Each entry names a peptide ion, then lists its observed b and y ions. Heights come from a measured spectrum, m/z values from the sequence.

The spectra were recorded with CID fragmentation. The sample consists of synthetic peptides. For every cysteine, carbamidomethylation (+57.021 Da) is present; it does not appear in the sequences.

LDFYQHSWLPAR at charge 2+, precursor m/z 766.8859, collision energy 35
```text
> 229.1183 1 <b2>
> 246.1561 1 <y2>
> 343.2088 43 <y3>
> 365.2057 1 <y6++>
> 376.1867 7 <b3>
> 433.7352 4 <y7++>
> 446.2034 1 <b7++>
> 456.2929 26 <y4>
> 497.7645 1 <y8++>
> 539.2430 4 <b8++>
> 539.2500 4 <b4>
> 579.2961 10 <y9++>
> 642.3722 23 <y5>
> 644.3115 14 <b10++>
> 652.8304 100 <y10++>
> 667.3086 6 <b5>
> 710.3439 11 <y11++>
> 729.4042 47 <y6>
> 804.3675 21 <b6>
> 866.4631 56 <y7>
> 891.3995 12 <b7>
> 994.5217 20 <y8>
> 1077.4789 14 <b8>
> 1157.5851 5 <y9>
> 1190.5629 38 <b9>
> 1287.6157 1 <b10>
> 1304.6534 1 <y10>
> 1358.6528 3 <b11>
> 1419.6804 1 <y11>
```

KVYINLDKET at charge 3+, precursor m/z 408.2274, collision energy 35
```text
> 120.0655 5 <y1>
> 189.1052 1 <y3++>
> 196.1206 1 <b3++>
> 228.1707 12 <b2>
> 246.6187 4 <y4++>
> 249.1081 2 <y2>
> 252.6627 3 <b4++>
> 303.1607 24 <y5++>
> 309.6841 34 <b5++>
> 360.1821 31 <y6++>
> 366.2262 27 <b6++>
> 377.2031 28 <y3>
> 391.2340 69 <b3>
> 416.7242 2 <y7++>
> 423.7396 5 <b7++>
> 487.7871 1 <b8++>
> 492.2300 100 <y4>
> 498.2558 4 <y8++>
> 504.3181 45 <b4>
> 547.7900 3 <y9++>
> 552.3084 60 <b9++>
> 605.3141 47 <y5>
> 618.3610 72 <b5>
> 719.3570 3 <y6>
> 731.4450 2 <b6>
> 846.4720 1 <b7>
> 974.5670 1 <b8>
```

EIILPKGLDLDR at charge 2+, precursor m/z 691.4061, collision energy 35
```text
> 243.1339 10 <b2>
> 290.1459 1 <y2>
> 347.7285 1 <b6++>
> 356.2180 13 <b3>
> 376.2393 1 <b7++>
> 403.2299 15 <y3>
> 408.7323 3 <y7++>
> 457.2587 18 <y8++>
> 469.3021 3 <b4>
> 490.2948 1 <b9++>
> 513.8007 15 <y9++>
> 518.2569 3 <y4>
> 546.8368 1 <b10++>
> 566.3548 1 <b5>
> 570.3428 14 <y10++>
> 604.3503 1 <b11++>
> 626.8848 5 <y11++>
> 631.3409 2 <y5>
> 688.3624 1 <y6>
> 694.4498 1 <b6>
> 751.4713 1 <b7>
> 816.4574 4 <y7>
> 864.5553 1 <b8>
> 913.5101 100 <y8>
> 979.5823 9 <b9>
> 1026.5942 13 <y9>
> 1092.6664 1 <b10>
> 1139.6783 5 <y10>
> 1207.6932 5 <b11>
> 1252.7623 1 <y11>
```

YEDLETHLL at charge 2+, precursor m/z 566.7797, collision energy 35
```text
> 242.1499 1 <y4++>
> 245.1860 3 <y2>
> 293.1132 36 <b2>
> 306.6712 1 <y5++>
> 363.2133 1 <y6++>
> 382.2449 6 <y3>
> 408.1401 20 <b3>
> 420.7267 1 <y7++>
> 444.6903 4 <b7++>
> 483.2926 22 <y4>
> 485.2480 1 <y8++>
> 501.2324 17 <b8++>
> 521.2242 9 <b4>
> 612.3351 27 <y5>
> 650.2668 9 <b5>
> 725.4192 15 <y6>
> 751.3145 3 <b6>
> 840.4462 100 <y7>
> 888.3734 7 <b7>
> 969.4888 5 <y8>
> 1001.4575 5 <b8>
```

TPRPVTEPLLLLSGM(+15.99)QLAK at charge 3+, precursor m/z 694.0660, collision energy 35
```text
> 199.1077 1 <b2>
> 218.1499 5 <y2>
> 230.1499 1 <y4++>
> 276.1686 1 <b5++>
> 303.6676 1 <y5++>
> 331.2340 2 <y3>
> 332.1783 1 <y6++>
> 355.2088 1 <b3>
> 391.2138 1 <b7++>
> 432.2364 3 <y8++>
> 439.7402 1 <b8++>
> 452.2616 1 <b4>
> 459.2926 5 <y4>
> 488.7784 5 <y9++>
> 496.2822 6 <b9++>
> 545.3204 3 <y10++>
> 551.3300 4 <b5>
> 552.8242 33 <b10++>
> 601.8625 4 <y11++>
> 606.3279 9 <y5>
> 609.3663 54 <b11++>
> 650.3889 4 <y12++>
> 652.3777 11 <b6>
> 663.3494 72 <y6>
> 665.9083 100 <b12++>
> 709.4243 51 <b13++>
> 737.9351 6 <b14++>
> 750.3815 58 <y7>
> 765.4340 1 <y14++>
> 781.4203 5 <b7>
> 811.4528 10 <b15++>
> 863.4655 27 <y8>
> 863.4946 27 <y16++>
> 875.4820 13 <b16++>
> 878.4730 1 <b8>
> 932.0240 72 <b17++>
> 941.5452 4 <y17++>
> 967.5426 83 <b18++>
> 976.5496 10 <y9>
> 991.5571 6 <b9>
> 1089.6337 2 <y10>
> 1104.6411 5 <b10>
> 1202.7177 1 <y11>
> 1217.7252 3 <b11>
> 1299.7705 1 <y12>
> 1330.8093 1 <b12>
```

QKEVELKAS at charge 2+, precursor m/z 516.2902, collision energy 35
```text
> 177.0870 25 <y2>
> 209.6366 1 <y4++>
> 243.1396 4 <b4++>
> 257.1608 6 <b2>
> 274.1579 1 <y5++>
> 305.1819 52 <y3>
> 364.2029 1 <b6++>
> 386.2034 15 <b3>
> 388.2134 5 <y7++>
> 418.2660 100 <y4>
> 428.2504 31 <b7++>
> 452.2609 20 <y8++>
> 463.7689 82 <b8++>
> 485.2718 16 <b4>
> 547.3086 64 <y5>
> 614.3144 24 <b5>
> 646.3770 45 <y6>
> 727.3985 22 <b6>
> 775.4196 90 <y7>
> 855.4935 18 <b7>
> 903.5146 3 <y8>
> 926.5306 1 <b8>
```

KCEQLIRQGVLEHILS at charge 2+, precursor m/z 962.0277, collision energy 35
```text
> 289.1329 1 <b2>
> 332.2180 1 <y3>
> 418.1755 1 <b3>
> 434.2504 1 <y8++>
> 469.2769 3 <y4>
> 498.2797 1 <y9++>
> 546.2341 1 <b4>
> 557.2953 1 <b9++>
> 576.3302 1 <y10++>
> 598.3195 1 <y5>
> 659.3181 1 <b5>
> 663.3715 1 <b11++>
> 689.4142 1 <y12++>
> 711.4036 2 <y6>
> 727.8928 2 <b12++>
> 753.4435 1 <y13++>
> 772.4022 3 <b6>
> 796.4223 29 <b13++>
> 810.4720 1 <y7>
> 852.9644 100 <b14++>
> 867.4935 2 <y8>
> 897.9802 9 <y15++>
> 909.5063 84 <b15++>
> 928.5033 3 <b7>
> 995.5520 1 <y9>
> 1056.5619 3 <b8>
> 1113.5834 1 <b9>
> 1151.6531 6 <y10>
> 1212.6517 7 <b10>
> 1264.7372 3 <y11>
> 1325.7358 8 <b11>
> 1377.8213 2 <y12>
> 1454.7784 13 <b12>
> 1505.8799 1 <y13>
> 1591.8373 1 <b13>
> 1634.9225 1 <y14>
> 1704.9214 1 <b14>
> 1794.9531 1 <y15>
```

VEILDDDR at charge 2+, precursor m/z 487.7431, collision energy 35
```text
> 175.1190 1 <y1>
> 229.1183 56 <b2>
> 290.1459 8 <y2>
> 317.1456 1 <y5++>
> 342.2024 23 <b3>
> 373.6876 10 <y6++>
> 405.1729 6 <y3>
> 438.2089 2 <y7++>
> 455.2864 12 <b4>
> 520.1998 36 <y4>
> 570.3134 3 <b5>
> 633.2839 55 <y5>
> 685.3403 4 <b6>
> 746.3679 100 <y6>
> 800.3672 1 <b7>
> 875.4105 4 <y7>
```

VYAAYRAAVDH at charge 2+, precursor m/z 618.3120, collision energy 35
```text
> 263.1390 13 <b2>
> 271.1037 22 <y2>
> 334.1761 12 <b3>
> 370.1721 11 <y3>
> 398.2110 1 <b7++>
> 405.2133 3 <b4>
> 416.2090 1 <y7++>
> 433.7296 1 <b8++>
> 441.2092 5 <y4>
> 451.7276 9 <y8++>
> 483.2638 1 <b9++>
> 487.2462 44 <y9++>
> 512.2463 9 <y5>
> 540.7773 2 <b10++>
> 568.7778 41 <y10++>
> 668.3475 9 <y6>
> 724.3777 10 <b6>
> 795.4148 6 <b7>
> 831.4108 21 <y7>
> 866.4519 29 <b8>
> 902.4479 21 <y8>
> 965.5203 62 <b9>
> 973.4850 44 <y9>
> 1080.5472 100 <b10>
> 1136.5483 2 <y10>
```

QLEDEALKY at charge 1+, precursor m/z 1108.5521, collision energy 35
```text
> 310.1761 5 <y2>
> 371.1925 6 <b3>
> 423.2602 21 <y3>
> 486.2195 10 <b4>
> 494.2973 27 <y4>
> 615.2620 13 <b5>
> 623.3399 75 <y5>
> 686.2991 61 <b6>
> 738.3668 42 <y6>
> 799.3832 100 <b7>
> 867.4094 23 <y7>
> 927.4782 33 <b8>
> 980.4935 4 <y8>
```

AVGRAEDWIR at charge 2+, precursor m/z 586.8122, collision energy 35
```text
> 171.1128 1 <b2>
> 175.1190 5 <y1>
> 228.1343 1 <b3>
> 228.1399 1 <b5++>
> 288.2030 2 <y2>
> 350.1747 1 <b7++>
> 384.2354 4 <b4>
> 395.1981 1 <y6++>
> 443.2143 1 <b8++>
> 455.2725 4 <b5>
> 473.2487 2 <y7++>
> 474.2823 97 <y3>
> 499.7563 1 <b9++>
> 501.7594 4 <y8++>
> 551.2936 2 <y9++>
> 584.3151 1 <b6>
> 589.3093 1 <y4>
> 699.3420 100 <b7>
> 718.3519 3 <y5>
> 789.3890 10 <y6>
> 885.4213 10 <b8>
> 945.4901 1 <y7>
> 998.5054 15 <b9>
> 1002.5115 1 <y8>
```

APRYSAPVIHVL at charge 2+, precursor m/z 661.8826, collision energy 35
```text
> 231.1703 1 <y2>
> 325.1983 1 <b3>
> 339.2209 1 <y6++>
> 368.2292 6 <y3>
> 372.1954 1 <b7++>
> 418.2554 1 <y8++>
> 421.7296 1 <b8++>
> 478.2716 3 <b9++>
> 481.3133 2 <y4>
> 488.2616 1 <b4>
> 546.8011 100 <b10++>
> 575.2936 1 <b5>
> 577.8376 2 <y10++>
> 596.3353 97 <b11++>
> 626.3641 1 <y11++>
> 646.3307 4 <b6>
> 677.4344 2 <y6>
> 743.3835 1 <b7>
> 748.4716 1 <y7>
> 835.5036 1 <y8>
> 842.4519 8 <b8>
> 955.5359 30 <b9>
> 998.5670 1 <y9>
> 1092.5948 1 <b10>
> 1154.6681 1 <y10>
> 1191.6633 1 <b11>
```

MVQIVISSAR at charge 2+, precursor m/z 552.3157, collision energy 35
```text
> 175.1190 3 <y1>
> 231.1162 16 <b2>
> 246.1561 13 <y2>
> 267.1557 1 <y5++>
> 316.6899 1 <y6++>
> 333.1881 60 <y3>
> 359.1747 46 <b3>
> 373.2320 1 <y7++>
> 420.2201 82 <y4>
> 437.2613 65 <y8++>
> 472.2588 48 <b4>
> 486.7955 5 <y9++>
> 533.3042 100 <y5>
> 571.3272 70 <b5>
> 632.3726 75 <y6>
> 684.4113 66 <b6>
> 745.4567 64 <y7>
> 771.4433 57 <b7>
> 858.4753 8 <b8>
> 873.5153 61 <y8>
> 929.5125 3 <b9>
> 972.5837 3 <y9>
```